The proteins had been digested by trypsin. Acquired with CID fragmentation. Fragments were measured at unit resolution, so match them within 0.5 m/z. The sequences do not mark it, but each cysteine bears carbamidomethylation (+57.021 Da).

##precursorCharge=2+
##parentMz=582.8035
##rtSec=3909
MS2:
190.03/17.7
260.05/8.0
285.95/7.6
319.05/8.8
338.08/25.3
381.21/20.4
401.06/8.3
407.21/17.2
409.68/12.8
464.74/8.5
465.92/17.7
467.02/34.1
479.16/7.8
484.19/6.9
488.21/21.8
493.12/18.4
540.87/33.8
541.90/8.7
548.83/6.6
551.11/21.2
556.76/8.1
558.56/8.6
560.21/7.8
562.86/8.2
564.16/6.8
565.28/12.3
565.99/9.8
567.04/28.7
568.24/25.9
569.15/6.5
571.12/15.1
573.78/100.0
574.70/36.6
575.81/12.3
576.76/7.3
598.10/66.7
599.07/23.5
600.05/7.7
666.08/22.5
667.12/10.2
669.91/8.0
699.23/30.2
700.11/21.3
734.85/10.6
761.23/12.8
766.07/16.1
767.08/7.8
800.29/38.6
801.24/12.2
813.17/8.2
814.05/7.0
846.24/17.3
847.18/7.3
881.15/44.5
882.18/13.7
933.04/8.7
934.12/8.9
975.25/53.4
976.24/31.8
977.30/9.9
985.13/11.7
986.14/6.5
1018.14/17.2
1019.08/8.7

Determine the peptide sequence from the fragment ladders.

Taking the precursor at m/z 582.8035 with its charge of 2+, we get a neutral mass of 1163.592 Da.

In the y series, reading runs from the C-terminus and begins at water plus a proton (19.018):
y2 260.05: +241.03 = perhaps K/Q + L/I (order unknown)
y 598.10: +338.05 = a gap, left open
y 699.23: +101.13 = T
y 846.24: +147.01 = F
y 975.25: +129.01 = E
Interval from the last y ion to the full peptide (MH+): 189.35 = a gap, left open

b ions: N-terminus first, starting mass one proton (1.007):
b 190.03: +189.02 = a gap, left open
b 319.05: +129.02 = E
b 465.92: +146.87 = F
b 567.04: +101.12 = T
b 1018.14: +451.10 = a gap, left open
MH+ minus water minus the last b ion: 128.45 = K/Q

b 1018.14 plus y 260.05 differs from the neutral mass plus two protons by 112.58 = L/I

The steps fix [gap 189.02]EFT[gap 338.05]L(K/Q), where a mass stands for residues that they leave open. Leu and Ile weigh the same, so both are written L.

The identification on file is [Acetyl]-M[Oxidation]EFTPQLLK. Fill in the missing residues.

189.02 Da is [Acetyl]-M[Oxidation], whose residues add up to 189.046.
338.05 Da is PQL, whose residues add up to 338.195.
Its calculated mass is 1163.590 Da, and the precursor gives 1163.592.

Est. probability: 98%
Annotation: 190.03 b(1); 260.05 y(2); 319.05 b(2); 465.92 b(3); 479.16 y(8)-18^2; 484.19 y(4)-17; 488.21 y(8)^2; 548.83 b(4)-18; 567.04 b(4); 573.78 precursor-18^2; 598.10 y(5); 599.07 y(5) iso1; 699.23 y(6); 846.24 y(7); 847.18 y(7) iso1; 975.25 y(8); 976.24 y(8) iso1; 1018.14 b(8); 1019.08 b(8) iso1